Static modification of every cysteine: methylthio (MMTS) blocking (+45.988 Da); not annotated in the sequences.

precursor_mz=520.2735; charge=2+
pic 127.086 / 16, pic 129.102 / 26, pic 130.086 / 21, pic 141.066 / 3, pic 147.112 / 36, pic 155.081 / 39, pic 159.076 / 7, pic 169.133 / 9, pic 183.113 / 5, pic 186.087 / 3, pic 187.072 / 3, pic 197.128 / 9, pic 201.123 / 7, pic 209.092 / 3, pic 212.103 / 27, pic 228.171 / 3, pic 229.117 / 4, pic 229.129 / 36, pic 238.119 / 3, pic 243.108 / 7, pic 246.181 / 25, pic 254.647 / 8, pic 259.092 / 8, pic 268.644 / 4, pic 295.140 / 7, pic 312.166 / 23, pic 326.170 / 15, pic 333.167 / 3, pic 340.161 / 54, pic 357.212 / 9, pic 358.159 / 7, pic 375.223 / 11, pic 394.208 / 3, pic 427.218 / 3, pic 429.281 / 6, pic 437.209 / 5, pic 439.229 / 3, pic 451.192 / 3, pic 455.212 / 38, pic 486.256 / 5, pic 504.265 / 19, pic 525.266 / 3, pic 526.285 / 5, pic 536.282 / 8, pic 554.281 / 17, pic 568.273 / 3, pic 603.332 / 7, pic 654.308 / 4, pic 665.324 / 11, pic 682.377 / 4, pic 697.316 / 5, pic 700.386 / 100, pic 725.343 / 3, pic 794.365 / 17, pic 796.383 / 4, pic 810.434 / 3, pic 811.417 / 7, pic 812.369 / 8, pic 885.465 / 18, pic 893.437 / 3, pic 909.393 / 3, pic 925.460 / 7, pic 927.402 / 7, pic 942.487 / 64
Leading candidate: PGGQPVEEVK
Confidence: 99%
Alternative assignments: nothing close
Mods: none | Calculated monoisotopic mass: 1038.5346 Da | Share of listed intensity explained: 83% | Backbone bonds with an ion: 9 of 9 | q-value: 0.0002 | Taxon: Marchantia polymorpha | Order not shown by the fragments: none
What each peak is: 127.09 [a(2)] | 129.10 [y(1)-H2O] | 130.09 [y(1)-NH3] | 147.11 [y(1)] | 155.08 [b(2)] | 169.13 [internal PV-CO] | 186.09 [internal GQ] | 197.13 [internal PV] | 201.12 [internal VE-CO] | 212.10 [b(3)] | 228.17 [y(2)-H2O] | 229.12 [internal VE] | 243.11 [internal GGQ] | 246.18 [y(2)] | 259.09 [internal EE] | 312.17 [a(4)] | 326.17 [internal PVE] | 340.16 [b(4)] | 357.21 [y(3)-H2O] | 358.16 [internal VEE] | 375.22 [y(3)] | 437.21 [b(5)] | 455.21 [internal PVEE] | 486.26 [y(4)-H2O] | 504.27 [y(4)] | 536.28 [b(6)] | 554.28 [internal PVEEV] | 603.33 [y(5)] | 665.32 [b(7)] | 682.38 [y(6)-H2O] | 700.39 [y(6)] | 794.37 [b(8)] | 810.43 [y(7)-H2O] | 811.42 [y(7)-NH3] | 885.47 [y(8)] | 893.44 [b(9)] | 925.46 [y(9)-NH3] | 942.49 [y(9)]

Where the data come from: The sample was taken from Marchantia polymorpha. enzyme=trypsin. Tandem mass spectra were obtained on Orbitrap Exploris 480 by means of HCD fragmentation.